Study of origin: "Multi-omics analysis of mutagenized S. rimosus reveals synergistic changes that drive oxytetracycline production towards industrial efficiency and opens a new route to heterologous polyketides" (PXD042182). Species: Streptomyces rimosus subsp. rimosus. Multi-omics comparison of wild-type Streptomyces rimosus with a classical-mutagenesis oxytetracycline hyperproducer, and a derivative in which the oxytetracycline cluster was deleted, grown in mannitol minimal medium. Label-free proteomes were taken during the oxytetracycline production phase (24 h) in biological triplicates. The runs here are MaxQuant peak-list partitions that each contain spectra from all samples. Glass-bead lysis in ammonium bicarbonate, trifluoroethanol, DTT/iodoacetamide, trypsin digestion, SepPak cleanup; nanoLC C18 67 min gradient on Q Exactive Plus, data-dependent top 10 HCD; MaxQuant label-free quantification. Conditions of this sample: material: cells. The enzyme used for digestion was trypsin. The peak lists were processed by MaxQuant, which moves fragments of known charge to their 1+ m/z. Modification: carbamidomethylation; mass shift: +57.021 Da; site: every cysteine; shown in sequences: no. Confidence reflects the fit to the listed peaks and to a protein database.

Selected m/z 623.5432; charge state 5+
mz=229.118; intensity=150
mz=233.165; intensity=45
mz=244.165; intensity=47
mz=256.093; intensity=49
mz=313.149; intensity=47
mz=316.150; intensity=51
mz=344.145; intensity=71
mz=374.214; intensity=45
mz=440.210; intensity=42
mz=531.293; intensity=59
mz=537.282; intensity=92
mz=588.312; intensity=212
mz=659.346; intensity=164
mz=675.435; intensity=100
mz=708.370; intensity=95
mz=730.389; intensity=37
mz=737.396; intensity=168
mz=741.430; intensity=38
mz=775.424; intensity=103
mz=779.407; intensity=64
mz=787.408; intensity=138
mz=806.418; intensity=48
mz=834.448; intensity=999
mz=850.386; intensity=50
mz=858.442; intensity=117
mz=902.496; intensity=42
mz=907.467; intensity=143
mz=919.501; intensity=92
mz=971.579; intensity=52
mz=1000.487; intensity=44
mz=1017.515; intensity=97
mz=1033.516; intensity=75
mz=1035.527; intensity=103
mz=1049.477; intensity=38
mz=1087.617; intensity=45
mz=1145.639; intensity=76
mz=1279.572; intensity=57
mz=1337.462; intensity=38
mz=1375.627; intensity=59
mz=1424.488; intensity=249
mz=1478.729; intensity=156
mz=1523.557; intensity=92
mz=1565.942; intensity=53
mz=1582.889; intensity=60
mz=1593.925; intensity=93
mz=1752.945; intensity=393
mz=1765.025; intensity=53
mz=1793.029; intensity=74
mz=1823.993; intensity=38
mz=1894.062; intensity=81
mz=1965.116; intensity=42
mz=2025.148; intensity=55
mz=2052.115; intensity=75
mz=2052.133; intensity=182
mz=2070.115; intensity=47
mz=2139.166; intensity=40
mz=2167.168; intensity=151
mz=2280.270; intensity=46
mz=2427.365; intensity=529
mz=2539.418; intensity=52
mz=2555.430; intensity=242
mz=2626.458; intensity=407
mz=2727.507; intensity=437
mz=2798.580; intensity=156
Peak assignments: y_3 = 374.214; y_4 = 537.282; y_6 = 737.396; y_7 = 834.448; y_10 = 1145.639; y_16 = 1752.945; y_20(2+) = 1087.617; y_22 = 2427.365; y_23 = 2555.430; y_24 = 2626.458; y_25 = 2727.507; y_26 = 2798.580; b_2 = 229.118; b_3 = 316.150; b_20 = 2070.115; b_21 = 2167.168; b_22 = 2280.270; b_16-18 = 1582.889; b_20-18 = 2052.115; a_21 = 2139.166; PRPPVK internal = 675.435
Candidates, best first:
  IDSATAQPRPPVKPAARPDTPIPLSYAQR [high, 99%]
Mods: none
Molecular formula: C138H225N41O41
Calculated mass: 3112.6782 Da
Precursor mass error: +0.5 ppm
Explained intensity: 55%
Bonds covered: 15 of 28
Protein match: Tyrocidine synthase 3 (tycC3, A0ABY3YY77)
Precursor neutral mass: 3112.680 Da
Order taken from the database: I1-D2, P8-R9, P10-K13, P14-D19, L24-S25, A27-R29